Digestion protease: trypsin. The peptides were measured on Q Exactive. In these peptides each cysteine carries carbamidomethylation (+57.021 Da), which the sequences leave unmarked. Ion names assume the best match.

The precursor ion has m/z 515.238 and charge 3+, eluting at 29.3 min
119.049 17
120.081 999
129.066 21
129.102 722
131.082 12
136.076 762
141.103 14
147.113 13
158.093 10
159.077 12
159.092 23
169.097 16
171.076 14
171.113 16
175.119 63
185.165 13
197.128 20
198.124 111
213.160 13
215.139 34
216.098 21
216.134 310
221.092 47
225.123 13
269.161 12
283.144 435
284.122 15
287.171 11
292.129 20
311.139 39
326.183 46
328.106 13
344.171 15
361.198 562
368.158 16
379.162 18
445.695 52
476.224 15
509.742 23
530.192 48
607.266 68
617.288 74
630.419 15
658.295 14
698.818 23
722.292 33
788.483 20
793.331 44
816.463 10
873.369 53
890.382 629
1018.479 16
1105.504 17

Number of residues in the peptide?
The peptide is 13 residues long.

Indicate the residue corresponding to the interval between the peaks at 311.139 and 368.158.
The difference is 57.019, which corresponds to glycine (G), residue mass 57.021.

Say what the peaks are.
imm(F) at 120.081 | internal-GA at 129.066 | internal-AS-CO at 131.082 | imm(Y) at 136.076 | internal-PA-CO at 141.103 | y1-NH3 at 158.093 | internal-AS at 159.077 | imm(W) at 159.092 | internal-PA at 169.097 | y1 at 175.119 | internal-SK-H2O at 198.124 | internal-GAS at 216.098 | internal-SK at 216.134 | internal-YG at 221.092 | internal-ASK-H2O at 269.161 | a2 at 283.144 | internal-PAD at 284.122 | internal-ASK at 287.171 | internal-YGA at 292.129 | b2 at 311.139 | y2-NH3 at 344.171 | y2 at 361.198 | b3 at 368.158 | internal-YGAS at 379.162 | y7++ at 445.695 | y3 at 476.224 | y8++ at 509.742 | internal-PADMD at 530.192 | y4 at 607.266 | y11++ at 617.288 | y12++ at 698.818 | y5 at 722.292 | y6 at 793.331 | y7 at 890.382 | y8 at 1018.479 | y9 at 1105.504

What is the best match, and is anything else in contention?
FYGASKPADMDWR (99%)

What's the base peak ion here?
The signal at m/z 120.081 is annotated imm(F): the immonium ion of phenylalanine.

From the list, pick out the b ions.
b2 and b3.

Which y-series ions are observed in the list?
y1, y2, y3, y4, y5, y6, y7, y8, y9, y11 and y12.